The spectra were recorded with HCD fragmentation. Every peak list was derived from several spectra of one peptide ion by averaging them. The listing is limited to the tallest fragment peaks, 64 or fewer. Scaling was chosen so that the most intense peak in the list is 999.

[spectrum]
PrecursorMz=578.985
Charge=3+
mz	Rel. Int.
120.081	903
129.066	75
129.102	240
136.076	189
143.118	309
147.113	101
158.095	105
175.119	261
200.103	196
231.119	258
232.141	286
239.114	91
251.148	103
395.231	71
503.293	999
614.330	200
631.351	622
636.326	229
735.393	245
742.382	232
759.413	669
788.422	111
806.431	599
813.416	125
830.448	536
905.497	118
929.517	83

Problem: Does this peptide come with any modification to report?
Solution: Modifications to report: none.

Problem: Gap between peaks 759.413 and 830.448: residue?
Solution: They sit 71.035 apart, and that matches alanine (A) (residue mass 71.037).

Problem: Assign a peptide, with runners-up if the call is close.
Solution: HLHTFVAVAQQGTLGR (99%)

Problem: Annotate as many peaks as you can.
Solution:
immonium F: 120.081
y1-NH3: 158.095
y1: 175.119
AQ internal: 200.103
y2: 232.141
HT internal: 239.114
b2: 251.148
y5: 503.293
y6-NH3: 614.330
y6: 631.351
b5: 636.326
b6: 735.393
y7-NH3: 742.382
y7: 759.413
b7-H2O: 788.422
b7: 806.431
y8-NH3: 813.416
y8: 830.448
b8: 905.497
y9: 929.517

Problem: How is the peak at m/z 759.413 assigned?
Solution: m/z 759.413 represents y7, namely the last 7 residues (QQGTLGR), charge 1+.

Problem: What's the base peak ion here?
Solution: m/z 503.293 is identified as y5, representing the last 5 residues (GTLGR), charge 1+.

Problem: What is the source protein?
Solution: Uncharacterized HTH-type transcriptional regulator YdcI (ydcI, P77171), residues 15 to 30.

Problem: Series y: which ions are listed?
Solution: y1, y2, y5, y6, y7, y8 and y9.